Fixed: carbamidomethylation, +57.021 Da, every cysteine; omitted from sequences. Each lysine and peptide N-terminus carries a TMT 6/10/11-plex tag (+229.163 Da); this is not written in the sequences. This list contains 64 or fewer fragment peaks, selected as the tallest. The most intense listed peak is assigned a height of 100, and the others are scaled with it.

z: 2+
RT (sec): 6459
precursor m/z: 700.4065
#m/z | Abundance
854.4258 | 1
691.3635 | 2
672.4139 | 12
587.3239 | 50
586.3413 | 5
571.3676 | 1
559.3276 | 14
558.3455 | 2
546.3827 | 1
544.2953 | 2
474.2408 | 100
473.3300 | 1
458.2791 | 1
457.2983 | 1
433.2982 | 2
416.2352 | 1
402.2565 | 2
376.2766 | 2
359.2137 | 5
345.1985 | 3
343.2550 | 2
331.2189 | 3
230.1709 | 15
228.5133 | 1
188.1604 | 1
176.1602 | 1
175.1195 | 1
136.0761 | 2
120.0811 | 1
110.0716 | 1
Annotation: 230.1709 = intact tag, 345.1985 = b1, 376.2766 = y1, 544.2953 = b3, 691.3635 = b4, 136.0761 = imm. Y, 433.2982 = y2, 854.4258 = b5, 120.0811 = imm. F, 546.3827 = y3, 416.2352 = b2
Interpretation: DAQFYLGK
Conf.: 90%
Other possibilities: n/a
Mods: only the fixed ones
Theoretical neutral mass: 1398.7913 Da
Mass error: +5.1 ppm
Bond coverage: 7 of 7
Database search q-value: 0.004
Protein match: Large ribosomal subunit protein eL33A (RPL33A, P05744)
Protein positions: 40-47
Termini: one end was not made by the enzyme

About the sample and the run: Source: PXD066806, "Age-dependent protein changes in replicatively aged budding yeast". Biological source: Saccharomyces cerevisiae. Experimental condition: strain: BY4743 (diploid); material: isolated nuclei. The protein sample was treated with trypsin for digestion. Run on Q Exactive.